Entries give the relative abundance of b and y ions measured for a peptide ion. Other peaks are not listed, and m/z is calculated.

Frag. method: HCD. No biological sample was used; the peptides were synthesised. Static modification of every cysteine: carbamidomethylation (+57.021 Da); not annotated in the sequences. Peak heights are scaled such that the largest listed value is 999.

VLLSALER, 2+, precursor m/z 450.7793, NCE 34
175.119: 290 <y1>
213.160: 295 <b2>
417.246: 33 <y3>
488.283: 151 <y4>
575.315: 526 <y5>
688.399: 999 <y6>
801.483: 160 <y7>

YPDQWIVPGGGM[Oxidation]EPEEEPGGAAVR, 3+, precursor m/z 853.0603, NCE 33
175.119: 117 <y1>
261.123: 13 <b2>
274.187: 27 <y2>
314.182: 83 <y7^2>
345.224: 50 <y3>
376.150: 20 <b3>
416.262: 15 <y4>
473.283: 36 <y5>
504.209: 77 <b4>
530.305: 98 <y6>
556.273: 140 <y11^2>
627.357: 999 <y7>
690.288: 81 <b5>
756.400: 229 <y8>
803.372: 180 <b6>
828.370: 272 <y17^2>
877.904: 20 <y18^2>
885.442: 228 <y9>
902.441: 280 <b7>
1014.485: 143 <y10>
1111.538: 828 <y11>
1113.536: 72 <b10>
1170.558: 71 <b11>
1240.580: 84 <y12>
1317.593: 11 <b12>
1446.636: 31 <b13>
1558.680: 10 <y16>

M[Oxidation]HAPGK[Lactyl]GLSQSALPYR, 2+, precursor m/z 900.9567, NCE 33
175.119: 58 <y1>
285.102: 618 <b2>
356.139: 490 <b3>
435.235: 176 <y3>
510.213: 13 <b5>
548.319: 25 <y4>
619.356: 19 <y5>
706.388: 41 <y6>
710.329: 17 <b6>
723.391: 102 <y13^2>
758.910: 65 <y14^2>
827.439: 20 <y15^2>
834.447: 36 <y7>
921.479: 99 <y8>
1034.563: 19 <y9>
1091.584: 184 <y10>
1291.700: 36 <y11>
1348.722: 58 <y12>
1445.775: 999 <y13>
1516.812: 212 <y14>

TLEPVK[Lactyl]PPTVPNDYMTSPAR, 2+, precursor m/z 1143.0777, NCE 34
175.119: 500 <y1>
215.139: 178 <b2>
343.209: 43 <y3>
344.182: 89 <b3>
430.241: 43 <y4>
441.234: 31 <b4>
531.289: 42 <y5>
540.303: 48 <b5>
576.261: 47 <y10^2>
724.846: 27 <y13^2>
740.419: 37 <b6>
773.372: 162 <y14^2>
825.392: 397 <y7>
940.419: 26 <y8>
1151.515: 521 <y10>
1250.583: 72 <y11>
1351.631: 90 <y12>
1448.684: 169 <y13>
1545.737: 999 <y14>
1745.853: 63 <y15>

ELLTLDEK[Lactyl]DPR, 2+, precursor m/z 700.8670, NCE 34
175.119: 954 <y1>
243.134: 269 <b2>
272.172: 999 <y2>
356.218: 52 <b3>
587.315: 34 <y4>
716.357: 100 <y5>
831.384: 238 <y6>
944.468: 220 <y7>
1045.516: 258 <y8>
1158.600: 107 <y9>
1226.615: 41 <b10>

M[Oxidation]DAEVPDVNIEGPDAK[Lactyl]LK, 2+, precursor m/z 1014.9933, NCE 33
147.113: 492 <y1>
260.197: 305 <y2>
263.070: 414 <b2>
334.107: 384 <b3>
463.149: 544 <b4>
800.451: 228 <y7>
885.399: 602 <b16^2>
1467.769: 999 <y13>

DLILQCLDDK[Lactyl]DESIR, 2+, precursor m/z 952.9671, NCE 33
175.119: 195 <y1>
229.118: 999 <b2>
288.203: 62 <y2>
342.202: 717 <b3>
375.235: 157 <y3>
455.286: 109 <b4>
504.278: 328 <y4>
619.305: 154 <y5>
819.421: 383 <y6>
934.448: 367 <y7>
1049.475: 493 <y8>
1162.559: 405 <y9>

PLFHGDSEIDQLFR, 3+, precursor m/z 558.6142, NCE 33
175.119: 255 <y1>
211.144: 96 <b2>
248.139: 44 <b4^2>
276.650: 27 <b5^2>
322.187: 285 <y2>
334.164: 178 <b6^2>
358.213: 33 <b3>
377.680: 122 <b7^2>
435.271: 321 <y3>
442.201: 185 <b8^2>
495.271: 79 <b4>
498.743: 23 <b9^2>
552.293: 33 <b5>
556.256: 70 <b10^2>
563.330: 551 <y4>
658.815: 103 <y11^2>
667.320: 127 <b6>
678.357: 999 <y5>
754.352: 130 <b7>
791.441: 308 <y6>
883.394: 542 <b8>
920.484: 38 <y7>
996.479: 49 <b9>
1007.516: 57 <y8>
1111.505: 66 <b10>
1122.543: 23 <y9>
1179.564: 86 <y10>
1239.564: 26 <b11>

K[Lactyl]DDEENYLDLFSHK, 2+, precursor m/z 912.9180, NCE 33
147.113: 164 <y1>
284.172: 624 <y2>
316.150: 854 <b2>
371.204: 839 <y3>
431.177: 999 <b3>
518.272: 628 <y4>
560.220: 308 <b4>
631.356: 615 <y5>
689.262: 194 <b5>
746.383: 671 <y6>
803.305: 105 <b6>
859.467: 584 <y7>
966.369: 136 <b7>
1022.531: 375 <y8>
1079.453: 29 <b8>
1136.573: 498 <y9>
1194.480: 80 <b9>
1265.616: 319 <y10>
1307.564: 34 <b10>
1394.659: 139 <y11>
1454.632: 94 <b11>
1509.686: 290 <y12>
1624.713: 213 <y13>

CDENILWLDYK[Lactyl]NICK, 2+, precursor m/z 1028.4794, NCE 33
147.113: 999 <y1>
307.143: 413 <y2>
506.742: 701 <y7^2>
890.951: 313 <y13^2>
1044.482: 188 <b8>

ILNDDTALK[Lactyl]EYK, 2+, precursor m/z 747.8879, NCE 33
147.113: 174 <y1>
227.175: 342 <b2>
310.176: 167 <y2>
341.218: 66 <b3>
439.219: 157 <y3>
456.245: 40 <b4>
571.272: 23 <b5>
639.335: 442 <y4>
743.357: 34 <b7>
752.419: 280 <y5>
823.456: 285 <y6>
924.504: 373 <y7>
1039.531: 330 <y8>
1154.558: 362 <y9>
1268.600: 999 <y10>
1381.685: 159 <y11>

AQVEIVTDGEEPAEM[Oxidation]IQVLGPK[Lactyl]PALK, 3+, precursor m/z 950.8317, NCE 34
147.113: 69 <y1>
200.103: 247 <b2>
260.197: 82 <y2>
299.171: 130 <b3>
331.234: 25 <y3>
363.231: 49 <y6^2>
391.742: 33 <y7^2>
428.214: 219 <b4>
428.287: 874 <y4>
448.284: 11 <y8^2>
541.298: 259 <b5>
628.403: 46 <y5>
640.366: 203 <b6>
725.456: 438 <y6>
741.414: 63 <b7>
782.477: 999 <y7>
856.441: 69 <b8>
895.561: 584 <y8>
913.463: 15 <b9>
994.630: 220 <y9>
1042.505: 88 <b10>
1122.688: 190 <y10>
1171.548: 238 <b11>
1235.772: 89 <y11>
1339.638: 13 <b13>
1468.680: 75 <b14>